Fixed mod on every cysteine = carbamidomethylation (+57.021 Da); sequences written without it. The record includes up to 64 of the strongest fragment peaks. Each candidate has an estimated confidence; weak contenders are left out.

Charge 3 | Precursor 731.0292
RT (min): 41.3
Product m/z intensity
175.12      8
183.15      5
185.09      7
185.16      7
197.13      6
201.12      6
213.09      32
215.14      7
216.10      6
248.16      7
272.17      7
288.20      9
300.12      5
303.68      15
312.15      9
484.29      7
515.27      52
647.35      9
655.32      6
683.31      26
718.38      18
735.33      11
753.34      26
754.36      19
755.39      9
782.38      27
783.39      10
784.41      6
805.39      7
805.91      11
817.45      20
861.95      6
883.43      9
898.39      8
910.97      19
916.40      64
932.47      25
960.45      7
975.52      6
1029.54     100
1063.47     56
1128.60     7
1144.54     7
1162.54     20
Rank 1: KSDGTYTYFVPDVAYHVTK
ID confidence: 99%
Competing matches: nothing close
Mods: none | Mass error: +1.1 ppm | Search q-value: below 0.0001 | Source protein: Arginine--tRNA ligase (argS, A0AA88ZAW1) | Residues: 321-339 | Stretches of unproven order: K1-T7, H16-V17, T18-K19
Fragment ions: [(185.09, "internal PD-CO"), (197.13, "internal VP"), (201.12, "internal VT"), (213.09, "internal PD"), (248.16, "y2"), (312.15, "internal VPD"), (484.29, "y4"), (515.27, "y9(2+)"), (647.35, "y5"), (683.31, "internal PDVAYH"), (718.38, "y6"), (735.33, "b7-H2O"), (753.34, "b7"), (817.45, "y7"), (898.39, "b8-H2O"), (916.40, "b8"), (932.47, "y8"), (1029.54, "y9"), (1063.47, "b9"), (1128.60, "y10"), (1144.54, "b10-H2O"), (1162.54, "b10")]

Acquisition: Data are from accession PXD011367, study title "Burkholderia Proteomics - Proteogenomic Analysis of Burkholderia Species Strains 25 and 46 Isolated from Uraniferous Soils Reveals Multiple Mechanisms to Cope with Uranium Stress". Sampled organism(s): Burkholderia sp. H5.7(2011). Experimental condition: strain: SRS-46; genome: SAMN08567954; material: cells; treatment: uranyl nitrate; dose: 1000 µM uranium; time: 1 day; medium: 4 M medium with 0.04% yeast extract. Digested with trypsin. MS instrument: Q Exactive.